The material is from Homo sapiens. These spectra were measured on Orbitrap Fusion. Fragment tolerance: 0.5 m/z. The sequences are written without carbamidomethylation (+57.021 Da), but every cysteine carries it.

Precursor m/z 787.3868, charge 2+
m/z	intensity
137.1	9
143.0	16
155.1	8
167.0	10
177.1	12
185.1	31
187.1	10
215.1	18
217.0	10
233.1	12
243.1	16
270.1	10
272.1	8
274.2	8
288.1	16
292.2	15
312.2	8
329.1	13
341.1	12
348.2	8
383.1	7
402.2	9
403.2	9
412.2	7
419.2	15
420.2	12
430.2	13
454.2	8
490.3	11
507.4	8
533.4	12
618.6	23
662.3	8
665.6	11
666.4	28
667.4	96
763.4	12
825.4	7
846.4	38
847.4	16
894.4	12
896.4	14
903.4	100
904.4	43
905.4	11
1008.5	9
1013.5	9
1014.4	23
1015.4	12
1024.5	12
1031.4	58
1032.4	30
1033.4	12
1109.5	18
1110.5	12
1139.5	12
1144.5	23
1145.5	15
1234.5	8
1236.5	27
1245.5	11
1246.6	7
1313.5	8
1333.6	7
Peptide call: AAADTLQGPMQAAYR(+10.01) (confidence 0.99)
Elemental formula: C60[13C]6H106N16[15N]4O22S
Error: -0.2 ppm
Intensity explained: 48%
Source protein: Enhancer of mRNA-decapping protein 4 (EDC4, Q6P2E9)
Neutral mass: 1572.759 Da
Peaks accounted for: y(1) = 185.1 | y(2) = 348.2 | y(3) = 419.2 | y(4) = 490.3 | y(7) = 846.4 | y(8) = 903.4 | y(9) = 1031.4 | y(10) = 1144.5 | y(11) = 1245.5 | b(2) = 143.0 | b(4) = 329.1 | b(5) = 430.2 | b(9) = 825.4 | y(1)-H2O = 167.0 | y(9)-NH3 = 1014.4 | b(4)-NH3 = 312.2 | b(5)-H2O = 412.2 | a(5) or y(3)-NH3 = 402.2 | y(7) 13C = 847.4 | y(8) 13C = 904.4 | y(9)-NH3 13C = 1015.4 | y(9) 13C = 1032.4 | y(10) 13C = 1145.5 | y(11) 13C = 1246.6